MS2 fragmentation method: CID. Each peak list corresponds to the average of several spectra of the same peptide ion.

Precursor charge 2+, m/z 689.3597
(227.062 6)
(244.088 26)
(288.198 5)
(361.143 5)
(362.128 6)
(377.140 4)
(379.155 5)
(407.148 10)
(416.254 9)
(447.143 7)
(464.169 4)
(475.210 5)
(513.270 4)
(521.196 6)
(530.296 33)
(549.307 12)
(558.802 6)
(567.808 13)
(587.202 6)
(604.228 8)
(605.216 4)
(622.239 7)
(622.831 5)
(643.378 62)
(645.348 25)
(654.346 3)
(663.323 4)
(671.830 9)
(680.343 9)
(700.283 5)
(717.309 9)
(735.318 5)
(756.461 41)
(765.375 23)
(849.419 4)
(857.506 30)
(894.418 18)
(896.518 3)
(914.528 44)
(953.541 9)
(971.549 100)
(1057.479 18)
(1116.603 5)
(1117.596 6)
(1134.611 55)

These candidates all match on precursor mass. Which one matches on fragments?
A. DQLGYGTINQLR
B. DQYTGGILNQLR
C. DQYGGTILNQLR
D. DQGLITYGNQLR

The answer is DQYGGTILNQLR, option C. b and y ions that find a matching peak: 8 for A, 12 for B, 16 for C and 6 for D.

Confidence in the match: secure
Peak assignments:
y2: 288.198
y3: 416.254
y4: 530.296
y5: 643.378
y6: 756.461
y7: 857.506
y8: 914.528
y9: 971.549
y10: 1134.611
y10^2: 567.808
b2: 244.088
b3: 407.148
b4: 464.169
b5: 521.196
b6: 622.239
b7: 735.318
y4-17: 513.270
y8-18: 896.518
y9-18: 953.541
y10-18: 1116.603
y10-18^2: 558.802
y11-18^2: 622.831
b2-17: 227.062
b4-17: 447.143
b6-18: 604.228
b6-17: 605.216
b7-18: 717.309
a3: 379.155
precursor-18^2: 680.343
y10-18 M+1: 1117.596